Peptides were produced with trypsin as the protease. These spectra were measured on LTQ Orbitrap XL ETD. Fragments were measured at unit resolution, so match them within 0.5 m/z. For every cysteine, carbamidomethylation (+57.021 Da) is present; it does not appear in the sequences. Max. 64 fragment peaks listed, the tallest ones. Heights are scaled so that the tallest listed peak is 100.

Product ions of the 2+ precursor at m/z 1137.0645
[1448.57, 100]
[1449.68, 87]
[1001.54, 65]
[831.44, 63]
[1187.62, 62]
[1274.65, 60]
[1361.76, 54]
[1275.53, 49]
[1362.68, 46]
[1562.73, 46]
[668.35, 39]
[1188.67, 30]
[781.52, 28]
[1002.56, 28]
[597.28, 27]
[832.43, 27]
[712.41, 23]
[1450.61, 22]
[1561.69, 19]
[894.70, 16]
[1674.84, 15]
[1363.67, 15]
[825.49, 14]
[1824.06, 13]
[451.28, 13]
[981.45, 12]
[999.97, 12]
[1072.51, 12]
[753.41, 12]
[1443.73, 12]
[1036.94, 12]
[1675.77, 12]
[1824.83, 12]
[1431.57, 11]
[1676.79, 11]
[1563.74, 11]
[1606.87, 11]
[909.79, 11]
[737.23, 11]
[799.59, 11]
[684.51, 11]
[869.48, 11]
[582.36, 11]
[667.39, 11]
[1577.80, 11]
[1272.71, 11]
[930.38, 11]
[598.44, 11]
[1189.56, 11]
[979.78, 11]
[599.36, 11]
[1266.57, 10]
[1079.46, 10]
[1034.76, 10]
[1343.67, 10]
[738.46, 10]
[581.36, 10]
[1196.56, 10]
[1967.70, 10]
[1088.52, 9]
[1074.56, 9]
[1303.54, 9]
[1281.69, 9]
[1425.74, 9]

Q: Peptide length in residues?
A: Peptide length = 21 residues.

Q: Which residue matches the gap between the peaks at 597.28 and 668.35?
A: The spacing comes out at 71.07. That corresponds to alanine (A), residue mass 71.04.

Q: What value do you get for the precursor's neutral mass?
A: Subtract 1.00728 from the m/z and multiply the result by 2: 2272.114 Da.

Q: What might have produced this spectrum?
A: IELDQLLSSSGEGLYAFSESK
Assignment confidence: 0.99
Next best: n/a

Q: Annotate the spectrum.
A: y5 at 597.28, y6 at 668.35, y7 at 831.44, y9 at 1001.54, y11 at 1187.62, y12 at 1274.65, y13 at 1361.76, y14 at 1448.57, y15 at 1561.69, y15++ at 781.52, y16 at 1674.84, b5 at 599.36, b6 at 712.41, b7 at 825.49, b12 at 1272.71, b17 at 1824.06, y13-H2O at 1343.67, b5-H2O at 581.36, b5-NH3 at 582.36, b14-NH3 at 1425.74, a6 at 684.51, a15 at 1577.80, y5 13C at 598.44, y7 13C at 832.43, y9 13C at 1002.56, y11 13C at 1188.67, y12 13C at 1275.53, y13 13C at 1362.68, y14 13C at 1449.68, y16 13C at 1675.77

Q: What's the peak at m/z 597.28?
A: m/z 597.28 is due to y5, that is, the last 5 residues (FSESK), charge 1+.

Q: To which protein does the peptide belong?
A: Nucleoporin (TCDM_05985, V5BHP4), residues 802 to 822.

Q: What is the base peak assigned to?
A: The ion y14 gives the peak at m/z 1448.57; it corresponds to the last 14 residues (SSSGEGLYAFSESK), charge 1+.